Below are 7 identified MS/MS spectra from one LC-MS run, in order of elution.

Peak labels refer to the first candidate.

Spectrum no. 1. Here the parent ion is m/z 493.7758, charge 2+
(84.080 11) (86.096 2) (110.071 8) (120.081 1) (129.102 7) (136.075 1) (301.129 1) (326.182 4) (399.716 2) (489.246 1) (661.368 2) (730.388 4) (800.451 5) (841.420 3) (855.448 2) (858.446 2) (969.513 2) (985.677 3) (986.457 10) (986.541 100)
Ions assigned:
326.182  y(3) +HGL
489.246  y(4) +Y
730.388  y(7) +GAI
858.446  y(8) +Q
661.368  b(6)
399.716  b(7)++ +H
855.448  b(8) +G
841.420  y(8)-NH3
986.541  prec
84.080  imm. K-NH3
86.096  imm. L/I
110.071  imm. H
136.075  imm. Y
Peptide matches:
#1 KQGAIYHGL, 99%
Formula: C45H71N13O12 | Calculated mass: 985.5345 Da | Error: +2.6 ppm | Intensity explained: 83% | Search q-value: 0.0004

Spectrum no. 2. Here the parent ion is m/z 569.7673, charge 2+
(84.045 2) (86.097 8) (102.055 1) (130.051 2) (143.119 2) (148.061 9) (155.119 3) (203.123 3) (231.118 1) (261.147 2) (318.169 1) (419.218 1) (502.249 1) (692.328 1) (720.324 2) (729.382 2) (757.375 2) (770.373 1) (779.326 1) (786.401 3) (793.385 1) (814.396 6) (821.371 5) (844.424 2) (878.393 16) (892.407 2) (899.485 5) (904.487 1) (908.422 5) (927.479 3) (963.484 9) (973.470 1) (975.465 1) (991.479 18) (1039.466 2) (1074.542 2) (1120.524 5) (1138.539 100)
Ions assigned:
148.061  y(1) +E
261.147  y(2) +L
318.169  y(3) +G
419.218  y(4) +T
908.422  y(8)
1039.466  y(9) +M
231.118  b(2) +VM
502.249  b(4) +DR
720.324  b(6) +M(+15.99)A
821.371  b(7) +T
878.393  b(8) +G
991.479  b(9) +L
130.051  y(1)-H2O
844.424  y(8)-CH4SO
975.465  y(9)-CH4SO
757.375  b(7)-CH4SO
814.396  b(8)-CH4SO
927.479  b(9)-CH4SO
973.470  b(9)-H2O
203.123  a(2)
692.328  a(6)
963.484  a(9)
1138.539  prec
84.045  imm. E-H2O
86.097  imm. L/I
102.055  imm. E
Peptide matches:
#1 VMDRM(+15.99)ATGLE, 99%
Formula: C45H79N13O17S2 | Calculated mass: 1137.5158 Da | Error: +3.7 ppm | Intensity explained: 88% | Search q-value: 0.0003

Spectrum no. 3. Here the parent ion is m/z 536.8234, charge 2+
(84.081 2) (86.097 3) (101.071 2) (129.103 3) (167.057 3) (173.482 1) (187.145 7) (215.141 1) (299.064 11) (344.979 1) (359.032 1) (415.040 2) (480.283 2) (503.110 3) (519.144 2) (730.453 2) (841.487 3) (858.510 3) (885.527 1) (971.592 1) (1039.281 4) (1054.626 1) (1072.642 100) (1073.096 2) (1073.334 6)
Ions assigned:
730.453  y(6)
858.510  y(7) +Q
971.592  y(8) +L
215.141  b(2) +TL
841.487  y(7)-NH3
187.145  a(2)
1072.642  prec
84.081  imm. K-NH3
86.097  imm. L/I
101.071  imm. Q
Peptide matches:
#1 TLQKKLDNL, 90%
Formula: C47H85N13O15 | Calculated mass: 1071.6288 Da | Error: +3.2 ppm | Intensity explained: 74% | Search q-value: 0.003

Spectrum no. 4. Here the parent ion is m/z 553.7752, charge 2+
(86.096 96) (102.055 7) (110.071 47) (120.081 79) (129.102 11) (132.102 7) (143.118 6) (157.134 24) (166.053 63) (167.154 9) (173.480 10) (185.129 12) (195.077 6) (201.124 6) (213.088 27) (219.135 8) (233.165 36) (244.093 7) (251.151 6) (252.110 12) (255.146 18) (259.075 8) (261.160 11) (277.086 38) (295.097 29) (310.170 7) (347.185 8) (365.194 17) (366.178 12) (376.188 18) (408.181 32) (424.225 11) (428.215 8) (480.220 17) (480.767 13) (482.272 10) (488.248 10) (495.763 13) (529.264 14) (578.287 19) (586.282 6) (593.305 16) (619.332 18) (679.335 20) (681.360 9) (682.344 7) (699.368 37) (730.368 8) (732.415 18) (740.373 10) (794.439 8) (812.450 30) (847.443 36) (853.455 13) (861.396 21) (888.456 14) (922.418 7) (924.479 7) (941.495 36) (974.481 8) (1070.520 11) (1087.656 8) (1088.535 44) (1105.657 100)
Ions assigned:
166.053  y(1) +M(+15.99)
295.097  y(2) +E
408.181  y(3) +L
578.287  y(5) +GL
679.335  y(6) +T
922.418  y(8) +DQ
185.129  b(2) +AL
428.215  b(4) +DQ
529.264  b(5) +T
586.282  b(6) +G
699.368  b(7) +L
812.450  b(8) +L
941.495  b(9) +E
277.086  y(2)-H2O
681.360  b(7)-H2O
682.344  b(7)-NH3
794.439  b(8)-H2O
157.134  a(2)
86.096  imm. L/I
102.055  imm. E
Peptide matches:
#1 ALDQTGLLEM(+15.99), 99%
Formula: C46H79N11O18S | Calculated mass: 1105.5325 Da | Error: +3.0 ppm | Intensity explained: 39% | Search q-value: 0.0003
Probable co-eluting peptide: FLDIHNIHV, charge 2, m/z 554.30; its peaks: y(2) 255.146, b(2) 261.160, b(3) 376.188, y(4) 482.272, y(5) 619.332, y(6) 732.415, b(6) 740.373, y(7) 847.443, b(7) 853.455

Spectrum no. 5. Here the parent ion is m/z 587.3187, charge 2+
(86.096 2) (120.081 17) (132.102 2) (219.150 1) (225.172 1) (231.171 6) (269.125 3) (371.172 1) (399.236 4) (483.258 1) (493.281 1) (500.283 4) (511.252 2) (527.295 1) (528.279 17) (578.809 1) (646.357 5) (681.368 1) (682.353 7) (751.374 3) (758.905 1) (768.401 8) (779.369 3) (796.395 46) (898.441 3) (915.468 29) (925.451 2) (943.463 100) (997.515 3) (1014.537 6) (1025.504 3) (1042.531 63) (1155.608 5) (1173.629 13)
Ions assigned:
132.102  y(1) +L
231.171  y(2) +V
646.357  y(6)
399.236  b(3) +RLE
528.279  b(4) +E
682.353  b(6) +PG
796.395  b(7) +N
943.463  b(8) +F
1042.531  b(9) +V
511.252  b(4)-NH3
779.369  b(7)-NH3
925.451  b(8)-H2O
1025.504  b(9)-NH3
500.283  a(4)
768.401  a(7)
915.468  a(8)
1014.537  a(9)
578.809  prec-NH3++
1173.629  prec
269.125  internal-PGN
86.096  imm. L/I
120.081  imm. F
Peptide matches:
#1 RLEEPGNFVL, 99%
Formula: C53H84N14O16 | Calculated mass: 1172.6190 Da | Error: +3.3 ppm | Intensity explained: 94% | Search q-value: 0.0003

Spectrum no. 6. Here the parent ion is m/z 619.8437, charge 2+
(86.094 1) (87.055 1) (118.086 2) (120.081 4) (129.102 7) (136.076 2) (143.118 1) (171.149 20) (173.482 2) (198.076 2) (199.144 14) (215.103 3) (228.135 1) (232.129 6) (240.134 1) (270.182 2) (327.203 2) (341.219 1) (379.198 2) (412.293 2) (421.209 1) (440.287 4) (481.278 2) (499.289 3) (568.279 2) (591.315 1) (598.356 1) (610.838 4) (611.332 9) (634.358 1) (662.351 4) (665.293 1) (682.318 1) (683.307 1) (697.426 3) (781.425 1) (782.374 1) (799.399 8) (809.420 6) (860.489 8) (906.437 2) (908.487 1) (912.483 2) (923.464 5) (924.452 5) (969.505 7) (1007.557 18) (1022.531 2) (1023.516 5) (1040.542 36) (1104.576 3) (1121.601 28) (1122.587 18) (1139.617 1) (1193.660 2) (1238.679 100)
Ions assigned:
118.086  y(1) +V
232.129  y(2) +N
379.198  y(3) +F
799.399  y(6) +KEY
912.483  y(7) +I
969.505  y(8) +G
1040.542  y(9) +A
1139.617  y(10) +V
199.144  b(2) +VV
270.182  b(3) +A
327.203  b(4) +G
440.287  b(5) +I
697.426  b(7) +KE
860.489  b(8) +Y
1007.557  b(9) +F
1121.601  b(10) +N
215.103  y(2)-NH3
782.374  y(6)-NH3
1022.531  y(9)-H2O
1023.516  y(9)-NH3
1122.587  y(10)-NH3
1104.576  b(10)-NH3
171.149  a(2)
412.293  a(5)
610.838  prec-H2O++
611.332  prec-NH3++
1238.679  prec
228.135  internal-VAG
341.219  internal-VAGI
421.209  internal-KEY
568.279  internal-KEYF
87.055  imm. N
120.081  imm. F
136.076  imm. Y
Peptide matches:
#1 VVAGIKEYFNV, 99%
Formula: C59H91N13O16 | Calculated mass: 1237.6707 Da | Error: +1.8 ppm | Intensity explained: 86% | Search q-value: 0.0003

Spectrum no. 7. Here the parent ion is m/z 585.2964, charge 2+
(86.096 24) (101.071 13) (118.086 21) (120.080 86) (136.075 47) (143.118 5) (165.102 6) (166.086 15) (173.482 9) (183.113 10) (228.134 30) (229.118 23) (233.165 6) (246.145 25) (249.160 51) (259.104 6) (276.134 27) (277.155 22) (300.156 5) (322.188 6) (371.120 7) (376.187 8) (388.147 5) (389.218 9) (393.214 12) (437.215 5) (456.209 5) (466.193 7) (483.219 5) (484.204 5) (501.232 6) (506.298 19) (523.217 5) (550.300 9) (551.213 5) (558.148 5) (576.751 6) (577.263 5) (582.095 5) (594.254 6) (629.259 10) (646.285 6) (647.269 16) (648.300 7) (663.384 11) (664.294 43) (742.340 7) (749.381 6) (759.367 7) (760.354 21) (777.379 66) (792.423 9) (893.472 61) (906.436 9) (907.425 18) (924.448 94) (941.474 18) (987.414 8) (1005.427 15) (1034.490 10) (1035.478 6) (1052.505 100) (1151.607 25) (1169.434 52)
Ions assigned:
118.086  y(1) +V
246.145  y(2) +Q
393.214  y(3) +F
506.298  y(4) +L
277.155  b(2) +YI
664.294  b(6)
777.379  b(7) +L
924.448  b(8) +F
1052.505  b(9) +Q
228.134  y(2)-H2O
229.118  y(2)-NH3
376.187  y(3)-NH3
646.285  b(6)-H2O
647.269  b(6)-NH3
759.367  b(7)-H2O
760.354  b(7)-NH3
906.436  b(8)-H2O
907.425  b(8)-NH3
1034.490  b(9)-H2O
1035.478  b(9)-NH3
249.160  a(2)
749.381  a(7)
259.104  internal-SNG
276.134  internal-FQ
300.156  internal-GEL
388.147  internal-SNGE
389.218  internal-LFQ
86.096  imm. L/I
101.071  imm. Q
120.080  imm. F
136.075  imm. Y
Peptide matches:
#1 YISNGELFQV, 99%
Formula: C54H80N12O17 | Calculated mass: 1168.5764 Da | Error: +1.5 ppm | Intensity explained: 70% | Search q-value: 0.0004
Probable co-eluting peptide: YLTELIDRF, charge 2, m/z 585.32; its peaks: y(1) 166.086, y(2) 322.188, y(3) 437.215, y(4) 550.300, y(5) 663.384, y(6) 792.423, y(7) 893.472

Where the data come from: The material is from Homo sapiens. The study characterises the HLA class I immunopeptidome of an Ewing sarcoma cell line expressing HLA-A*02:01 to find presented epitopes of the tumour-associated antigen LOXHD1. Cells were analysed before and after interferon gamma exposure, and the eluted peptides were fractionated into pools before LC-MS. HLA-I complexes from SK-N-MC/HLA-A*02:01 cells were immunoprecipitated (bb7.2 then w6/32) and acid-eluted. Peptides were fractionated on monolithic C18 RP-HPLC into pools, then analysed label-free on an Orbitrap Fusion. Sample conditions: run type: fraction series; strain: SK-N-MC expressing HLA-A*02:01; material: cells; health: Ewing sarcoma; treatment: untreated; extract: HLA class I peptides (bb7.2 immunoprecipitation); fraction: 6. Enzyme field: none; sample not digested. Instrument | Orbitrap Fusion.